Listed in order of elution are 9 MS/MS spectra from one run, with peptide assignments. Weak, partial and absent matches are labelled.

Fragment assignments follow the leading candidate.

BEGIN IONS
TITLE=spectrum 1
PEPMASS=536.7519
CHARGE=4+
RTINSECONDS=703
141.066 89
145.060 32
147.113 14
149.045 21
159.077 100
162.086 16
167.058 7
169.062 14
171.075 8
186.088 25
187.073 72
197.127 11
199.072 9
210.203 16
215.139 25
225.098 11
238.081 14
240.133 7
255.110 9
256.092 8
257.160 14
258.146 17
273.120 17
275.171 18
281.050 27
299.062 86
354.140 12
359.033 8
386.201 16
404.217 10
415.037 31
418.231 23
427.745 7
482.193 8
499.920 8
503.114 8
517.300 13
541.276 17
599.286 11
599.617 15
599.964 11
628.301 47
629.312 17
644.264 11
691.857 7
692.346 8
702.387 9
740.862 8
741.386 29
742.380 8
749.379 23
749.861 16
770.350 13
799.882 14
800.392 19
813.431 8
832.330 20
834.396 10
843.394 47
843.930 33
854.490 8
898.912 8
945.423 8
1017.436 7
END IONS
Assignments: 147.113 -> y1 +K; 275.171 -> y2 +Q; 404.217 -> y3 +E; 541.276 -> y4 +H; 628.301 -> y5 +S; 741.386 -> y6 +L; 427.745 -> y7++ +L; 691.857 -> y11++; 749.379 -> y12++ +N(+0.98); 499.920 -> y12+++; 799.882 -> y13++ +T; 843.394 -> y14++ +S; 187.073 -> b2 +GE; 257.160 -> y2-H2O; 258.146 -> y2-NH3; 386.201 -> y3-H2O; 740.862 -> y12-NH3++; 834.396 -> y14-H2O++; 898.912 -> y15-NH3++; 169.062 -> b2-H2O; 256.092 -> b3-H2O; 159.077 -> a2; 255.110 -> int SGQ-H2O; 273.120 -> int SGQ; 354.140 -> int SHE
Hits:
1. GESGQSTN(+0.98)REQDLLSHEQK (prob. 70%)
2. GESGQSTNREQ(+0.98)DLLSHEQK (prob. 25%)
From protein: Semenogelin-1 (SEMG1, P04279)
Taxon: Homo sapiens
Measured neutral mass: 2142.978 Da

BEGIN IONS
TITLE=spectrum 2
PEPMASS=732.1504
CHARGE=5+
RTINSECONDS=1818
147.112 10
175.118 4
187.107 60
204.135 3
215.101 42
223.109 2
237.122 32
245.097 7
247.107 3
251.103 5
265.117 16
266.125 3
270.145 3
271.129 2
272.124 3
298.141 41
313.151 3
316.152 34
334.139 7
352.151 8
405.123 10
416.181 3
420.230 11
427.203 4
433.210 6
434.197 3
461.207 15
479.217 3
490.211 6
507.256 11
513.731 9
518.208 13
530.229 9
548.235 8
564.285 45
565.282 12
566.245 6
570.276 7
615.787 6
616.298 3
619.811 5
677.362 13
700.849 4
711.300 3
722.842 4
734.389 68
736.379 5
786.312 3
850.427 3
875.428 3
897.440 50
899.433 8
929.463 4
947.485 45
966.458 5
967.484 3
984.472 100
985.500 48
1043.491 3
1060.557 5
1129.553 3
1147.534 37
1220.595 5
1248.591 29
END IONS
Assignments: -
Hits: unknown
Measured neutral mass: 3655.716 Da

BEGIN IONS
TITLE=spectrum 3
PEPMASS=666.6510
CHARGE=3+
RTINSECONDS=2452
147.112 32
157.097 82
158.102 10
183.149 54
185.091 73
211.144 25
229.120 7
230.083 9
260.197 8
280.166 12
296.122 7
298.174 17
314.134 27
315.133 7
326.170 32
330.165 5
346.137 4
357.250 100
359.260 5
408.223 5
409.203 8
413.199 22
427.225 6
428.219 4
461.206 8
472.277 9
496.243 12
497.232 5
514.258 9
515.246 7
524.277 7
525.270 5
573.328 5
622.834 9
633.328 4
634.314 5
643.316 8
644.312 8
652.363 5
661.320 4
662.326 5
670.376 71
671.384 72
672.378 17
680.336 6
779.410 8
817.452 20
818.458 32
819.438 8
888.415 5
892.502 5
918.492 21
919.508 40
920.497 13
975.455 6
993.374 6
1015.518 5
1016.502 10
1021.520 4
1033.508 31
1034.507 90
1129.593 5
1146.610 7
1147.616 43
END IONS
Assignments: 993.374 -> y8; 680.336 -> b7; 779.410 -> b8 +V; 892.502 -> b9 +I; 662.326 -> b7-H2O; 622.834 -> b12-H2O++
Hits:
1. SHGGLDIVIIEQEDDSDR (prob. 45%)
Measured neutral mass: 1996.931 Da

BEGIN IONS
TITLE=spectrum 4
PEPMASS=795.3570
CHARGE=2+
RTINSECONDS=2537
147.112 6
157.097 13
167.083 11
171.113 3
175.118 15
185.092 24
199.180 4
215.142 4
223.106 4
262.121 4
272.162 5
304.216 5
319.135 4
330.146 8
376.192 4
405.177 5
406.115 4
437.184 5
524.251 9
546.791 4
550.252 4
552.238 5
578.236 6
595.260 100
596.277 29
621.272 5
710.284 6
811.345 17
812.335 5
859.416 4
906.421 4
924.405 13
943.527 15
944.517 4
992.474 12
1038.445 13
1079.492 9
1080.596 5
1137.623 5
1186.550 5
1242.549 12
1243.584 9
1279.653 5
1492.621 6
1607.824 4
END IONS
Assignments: 175.118 -> y1 +R; 595.260 -> y4 +PYC(+57.02); 710.284 -> y5 +D; 811.345 -> y6 +T; 924.405 -> y7 +L; 1038.445 -> y8 +N; 1242.549 -> y10 +GF; 1492.621 -> y12 +SY; 185.092 -> b2 +PS; 405.177 -> b4 +YG; 552.238 -> b5 +F; 578.236 -> y4-NH3; 906.421 -> y7-H2O; 167.083 -> b2-H2O; 330.146 -> b3-H2O; 157.097 -> a2; 524.251 -> a5; 319.135 -> int GFN
Hits:
1. PSYGFNLTDPYC(+57.02)R (prob. 99%)
PTMs: carbamidomethylation on C12
Theoretical neutral mass: 1588.6980 Da
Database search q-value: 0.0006
From protein: Fibrous sheath-interacting protein 2 (FSIP2, Q5CZC0)
Taxon: Homo sapiens
Measured neutral mass: 1588.699 Da

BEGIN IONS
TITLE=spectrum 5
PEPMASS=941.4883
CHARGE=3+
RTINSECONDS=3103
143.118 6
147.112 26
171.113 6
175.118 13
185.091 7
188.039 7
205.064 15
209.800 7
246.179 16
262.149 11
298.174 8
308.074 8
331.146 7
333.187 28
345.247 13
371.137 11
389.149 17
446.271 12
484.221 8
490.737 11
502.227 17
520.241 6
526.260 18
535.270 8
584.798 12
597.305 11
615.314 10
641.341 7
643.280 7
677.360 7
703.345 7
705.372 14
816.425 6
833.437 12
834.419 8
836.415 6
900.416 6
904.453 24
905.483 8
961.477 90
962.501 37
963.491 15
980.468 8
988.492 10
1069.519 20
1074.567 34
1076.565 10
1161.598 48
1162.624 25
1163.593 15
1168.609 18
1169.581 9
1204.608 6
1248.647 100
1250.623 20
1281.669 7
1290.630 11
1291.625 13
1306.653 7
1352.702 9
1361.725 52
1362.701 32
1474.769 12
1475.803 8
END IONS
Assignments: 147.112 -> y1 +K; 246.179 -> y2 +V; 345.247 -> y3 +V; 643.280 -> y5 +C(+47.98)M(+15.99); 900.416 -> y7 +KE; 963.491 -> y17++; 1069.519 -> b10; 535.270 -> b10++; 1168.609 -> b11 +V; 584.798 -> b11++; 1281.669 -> b12 +L; 641.341 -> b12++; 1352.702 -> b13 +A; 905.483 -> b17++; 836.415 -> y7-CH4SO; 904.453 -> y16-NH3++; 980.468 -> b9-H2O; 490.737 -> b9-H2O++; 526.260 -> b10-H2O++
Hits:
1. SVRPNDEVTAVLAVQTELKEC(+47.98)M(+15.99)VVK (prob. 40%)
Measured neutral mass: 2821.443 Da

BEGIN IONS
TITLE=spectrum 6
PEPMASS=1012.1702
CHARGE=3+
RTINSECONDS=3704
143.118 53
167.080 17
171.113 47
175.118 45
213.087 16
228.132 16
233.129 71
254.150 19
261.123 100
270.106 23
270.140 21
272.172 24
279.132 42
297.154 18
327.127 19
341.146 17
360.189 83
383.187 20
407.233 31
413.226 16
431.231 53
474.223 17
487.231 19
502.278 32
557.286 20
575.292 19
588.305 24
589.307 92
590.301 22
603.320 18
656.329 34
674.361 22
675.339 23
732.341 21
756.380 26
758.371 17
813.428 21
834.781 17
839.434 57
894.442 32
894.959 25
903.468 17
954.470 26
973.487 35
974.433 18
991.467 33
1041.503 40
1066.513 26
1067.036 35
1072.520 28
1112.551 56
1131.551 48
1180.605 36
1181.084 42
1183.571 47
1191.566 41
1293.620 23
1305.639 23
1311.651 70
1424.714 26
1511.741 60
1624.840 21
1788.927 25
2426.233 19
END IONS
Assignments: -
Hits: unassigned
Measured neutral mass: 3033.489 Da

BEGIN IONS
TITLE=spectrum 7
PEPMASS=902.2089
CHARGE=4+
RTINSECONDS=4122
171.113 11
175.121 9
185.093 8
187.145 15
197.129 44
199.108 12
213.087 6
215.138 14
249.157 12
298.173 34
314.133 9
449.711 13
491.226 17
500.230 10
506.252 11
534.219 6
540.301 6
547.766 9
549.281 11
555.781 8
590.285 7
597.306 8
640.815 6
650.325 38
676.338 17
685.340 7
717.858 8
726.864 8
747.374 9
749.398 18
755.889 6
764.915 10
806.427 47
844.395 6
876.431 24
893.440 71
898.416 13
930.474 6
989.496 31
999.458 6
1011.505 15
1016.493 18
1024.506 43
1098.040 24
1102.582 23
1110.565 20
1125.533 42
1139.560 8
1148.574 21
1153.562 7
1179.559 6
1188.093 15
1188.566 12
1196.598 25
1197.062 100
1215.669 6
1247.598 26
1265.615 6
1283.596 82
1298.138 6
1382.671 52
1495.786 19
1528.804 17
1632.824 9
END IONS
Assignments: -
Hits: no reliable match
Measured neutral mass: 3604.806 Da

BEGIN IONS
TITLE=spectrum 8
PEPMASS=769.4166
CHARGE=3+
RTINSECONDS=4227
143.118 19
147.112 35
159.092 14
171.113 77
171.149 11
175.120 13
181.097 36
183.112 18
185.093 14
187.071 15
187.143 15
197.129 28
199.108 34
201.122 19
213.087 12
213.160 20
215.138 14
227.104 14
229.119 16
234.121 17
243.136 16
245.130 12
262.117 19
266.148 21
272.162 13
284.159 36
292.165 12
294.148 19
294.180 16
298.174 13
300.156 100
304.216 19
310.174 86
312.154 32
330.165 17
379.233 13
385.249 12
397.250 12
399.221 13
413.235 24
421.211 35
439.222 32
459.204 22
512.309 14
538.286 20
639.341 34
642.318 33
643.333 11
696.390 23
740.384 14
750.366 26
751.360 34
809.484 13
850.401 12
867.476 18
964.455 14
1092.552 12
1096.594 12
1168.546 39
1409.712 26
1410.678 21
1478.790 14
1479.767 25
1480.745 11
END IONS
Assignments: 147.112 -> y1 +K; 310.174 -> y2 +Y; 439.222 -> y3 +E; 538.286 -> y4 +V; 639.341 -> y5 +T; 964.455 -> y8 +N(-17.03)VE; 1168.546 -> y10 +GF; 740.384 -> y13++ +PTI; 171.113 -> b2 +LG; 300.156 -> b3 +E; 413.235 -> b4 +I; 512.309 -> b5 +V; 292.165 -> y2-H2O; 421.211 -> y3-H2O; 750.366 -> y6-H2O; 751.360 -> y6-NH3; 696.390 -> b7-H2O; 809.484 -> b8-H2O; 143.118 -> a2; 272.162 -> a3; 181.097 -> int PT-H2O; 183.112 -> int VT-H2O; 187.071 -> int GE; 187.143 -> int TI-CO; 197.129 -> int TI-H2O; 199.108 -> int PT; 201.122 -> int VT; 213.160 -> int IV; 215.138 -> int TI; 229.119 -> int VE; 243.136 -> int EI; 312.154 -> int VET-H2O; 330.165 -> int VET; 399.221 -> int GEIV
Hits:
1. LGEIVTTIPTIGFN(-17.03)VETVEYK (prob. 70%)
Measured neutral mass: 2305.228 Da

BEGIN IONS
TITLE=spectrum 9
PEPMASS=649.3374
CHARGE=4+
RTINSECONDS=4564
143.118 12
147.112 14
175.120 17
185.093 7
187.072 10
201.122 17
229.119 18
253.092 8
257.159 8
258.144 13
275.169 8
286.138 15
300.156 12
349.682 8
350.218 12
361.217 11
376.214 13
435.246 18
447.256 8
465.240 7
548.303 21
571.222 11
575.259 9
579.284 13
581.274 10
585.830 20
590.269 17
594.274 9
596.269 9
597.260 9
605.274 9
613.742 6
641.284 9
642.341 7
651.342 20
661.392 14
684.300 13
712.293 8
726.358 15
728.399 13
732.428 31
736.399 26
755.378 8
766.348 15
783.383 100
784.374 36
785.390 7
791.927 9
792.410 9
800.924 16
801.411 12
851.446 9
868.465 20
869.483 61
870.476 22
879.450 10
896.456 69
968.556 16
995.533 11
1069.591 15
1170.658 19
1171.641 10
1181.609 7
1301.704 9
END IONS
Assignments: -
Hits: no confident match
Measured neutral mass: 2593.320 Da

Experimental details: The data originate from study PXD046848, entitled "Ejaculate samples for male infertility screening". The sample analysed here came from Homo sapiens. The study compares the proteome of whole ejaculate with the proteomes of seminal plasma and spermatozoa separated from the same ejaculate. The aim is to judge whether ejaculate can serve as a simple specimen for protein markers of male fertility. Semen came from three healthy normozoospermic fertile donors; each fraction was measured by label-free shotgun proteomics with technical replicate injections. Recorded for this sample: material: spermatozoa; clinical group: healthy normozoospermic fertile. Digest: trypsin. The experiment used Q Exactive HF as its mass spectrometer.